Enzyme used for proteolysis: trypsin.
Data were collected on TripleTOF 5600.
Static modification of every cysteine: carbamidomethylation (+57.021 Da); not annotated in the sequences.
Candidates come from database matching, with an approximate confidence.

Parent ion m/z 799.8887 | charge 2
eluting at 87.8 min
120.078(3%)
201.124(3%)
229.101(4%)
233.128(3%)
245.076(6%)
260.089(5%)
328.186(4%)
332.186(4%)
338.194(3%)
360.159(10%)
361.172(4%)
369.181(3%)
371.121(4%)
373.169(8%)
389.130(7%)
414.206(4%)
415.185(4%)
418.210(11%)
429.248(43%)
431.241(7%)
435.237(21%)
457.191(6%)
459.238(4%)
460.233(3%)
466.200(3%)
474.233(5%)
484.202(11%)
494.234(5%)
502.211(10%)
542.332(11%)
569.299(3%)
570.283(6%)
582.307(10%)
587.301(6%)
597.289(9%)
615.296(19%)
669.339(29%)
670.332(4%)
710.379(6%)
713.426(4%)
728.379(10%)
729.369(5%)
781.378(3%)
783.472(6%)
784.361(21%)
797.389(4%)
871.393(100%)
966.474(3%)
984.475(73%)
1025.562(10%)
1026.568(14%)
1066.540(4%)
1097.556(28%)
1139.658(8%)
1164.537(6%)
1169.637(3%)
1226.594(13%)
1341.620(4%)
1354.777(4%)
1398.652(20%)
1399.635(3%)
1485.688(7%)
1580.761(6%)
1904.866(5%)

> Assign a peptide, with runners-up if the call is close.
LSGDELLSDSFPYR
Posterior probability: 0.99
Other possibilities: none

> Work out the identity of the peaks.
120.078  imm. F
201.124  b2+
245.076  int DE
260.089  int SGD
373.169  b4+
389.130  int SGDE
418.210  y3-NH3+
435.237  y3+
484.202  b5-H2O+
502.211  b5+
582.307  y4+
587.301  a6+
597.289  b6-H2O+
615.296  b6+
669.339  y5+
710.379  b7-H2O+
728.379  b7+
784.361  y6+
797.389  b8-H2O+
871.393  y7+
966.474  y8-H2O+
984.475  y8+
1097.556  y9+
1164.537  b11+
1226.594  y10+
1341.620  y11+
1398.652  y12+
1485.688  y13+

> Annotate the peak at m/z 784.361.
m/z 784.361 is y6+: the last 6 residues (DSFPYR), charge 1+.

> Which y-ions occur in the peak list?
y3, y4, y5, y6, y7, y8, y9, y10, y11, y12 and y13.

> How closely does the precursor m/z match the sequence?
The expected m/z is 799.8885, making the error +0.3 ppm.